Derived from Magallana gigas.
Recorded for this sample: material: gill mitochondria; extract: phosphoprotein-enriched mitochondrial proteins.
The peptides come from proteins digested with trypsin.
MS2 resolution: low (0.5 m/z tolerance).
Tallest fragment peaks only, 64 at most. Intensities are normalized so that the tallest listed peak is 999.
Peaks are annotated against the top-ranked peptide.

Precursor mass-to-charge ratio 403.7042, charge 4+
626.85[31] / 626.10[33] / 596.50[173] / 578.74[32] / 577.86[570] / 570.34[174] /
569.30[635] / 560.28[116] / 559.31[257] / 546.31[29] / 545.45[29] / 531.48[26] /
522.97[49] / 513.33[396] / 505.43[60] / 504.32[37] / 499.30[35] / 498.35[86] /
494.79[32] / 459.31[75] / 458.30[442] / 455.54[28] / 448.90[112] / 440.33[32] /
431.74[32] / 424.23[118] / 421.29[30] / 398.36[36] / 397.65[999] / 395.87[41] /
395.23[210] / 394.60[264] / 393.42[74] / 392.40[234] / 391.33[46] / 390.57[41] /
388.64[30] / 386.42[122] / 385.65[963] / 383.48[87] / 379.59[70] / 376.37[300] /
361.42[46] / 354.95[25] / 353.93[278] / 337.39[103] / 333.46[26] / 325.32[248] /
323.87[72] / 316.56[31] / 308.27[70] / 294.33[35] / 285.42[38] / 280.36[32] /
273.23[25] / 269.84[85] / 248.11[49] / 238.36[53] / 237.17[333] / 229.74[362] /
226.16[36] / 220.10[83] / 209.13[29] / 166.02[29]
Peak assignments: {"y2": 248.11, "y4": 458.30, "b8²⁺": 513.33, "b9²⁺": 577.86, "b9³⁺": 385.65, "y4 13C": 459.31}
First choice: KEAM[+15.9949]EKEYEPLTK (0.99)
Chemical formula: C70H114N16O25S
Calculated monoisotopic mass: 1610.7862 Da
Neutral mass: 1610.788 Da
Order not shown by the fragments: K1-Y8, P10-L11, T12-K13